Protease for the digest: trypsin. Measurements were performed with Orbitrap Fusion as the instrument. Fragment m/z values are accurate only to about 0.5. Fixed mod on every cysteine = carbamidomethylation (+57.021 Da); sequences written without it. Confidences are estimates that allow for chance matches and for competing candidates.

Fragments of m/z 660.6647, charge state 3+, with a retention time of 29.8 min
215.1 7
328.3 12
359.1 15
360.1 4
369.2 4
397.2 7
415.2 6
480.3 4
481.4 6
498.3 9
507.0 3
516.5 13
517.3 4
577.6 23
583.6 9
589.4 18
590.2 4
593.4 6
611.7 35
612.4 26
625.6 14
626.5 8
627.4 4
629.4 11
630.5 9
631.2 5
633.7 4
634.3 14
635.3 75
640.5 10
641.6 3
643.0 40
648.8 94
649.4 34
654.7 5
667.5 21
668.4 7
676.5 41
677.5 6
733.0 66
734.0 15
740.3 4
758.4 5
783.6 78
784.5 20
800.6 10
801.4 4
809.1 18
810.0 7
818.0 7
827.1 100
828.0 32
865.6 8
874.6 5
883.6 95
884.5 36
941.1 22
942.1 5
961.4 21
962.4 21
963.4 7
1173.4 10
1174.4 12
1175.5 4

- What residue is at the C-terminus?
  K = lysine.

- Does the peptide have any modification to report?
  Modifications to report: none.

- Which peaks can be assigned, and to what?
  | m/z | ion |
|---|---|
| 215.1 | b(2) |
| 328.3 | b(3) |
| 359.1 | y(3) |
| 360.1 | y(3) isotope |
| 397.2 | b(4)-18 |
| 415.2 | b(4) |
| 507.0 | y(9)^2+ |
| 516.5 | b(5) |
| 517.3 | b(5) isotope |
| 589.4 | y(16)^3+ |
| 611.7 | y(11)^2+ |
| 629.4 | b(6) |
| 667.5 | y(12)-18^2+ |
| 676.5 | y(12)^2+ |
| 733.0 | y(13)^2+ |
| 740.3 | b(7)-18 |
| 758.4 | b(7) |
| 783.6 | y(14)^2+ |
| 818.0 | y(15)-18^2+ |
| 827.1 | y(15)^2+ |
| 883.6 | y(16)^2+ |
| 941.1 | y(17)^2+ |

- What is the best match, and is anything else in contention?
  VDLSTLEPLTACPHSPDK
Estimated probability: 99%
Runners-up: none close

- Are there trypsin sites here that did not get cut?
  No, none.

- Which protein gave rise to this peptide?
  Aconitate hydratase (PTZ04_21060, A0ABT5UUX0), residues 260 to 277; the same sequence is also encoded elsewhere (other genes: 2).

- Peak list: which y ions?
  y3, y9, y11, y12, y13, y14, y15, y16 and y17.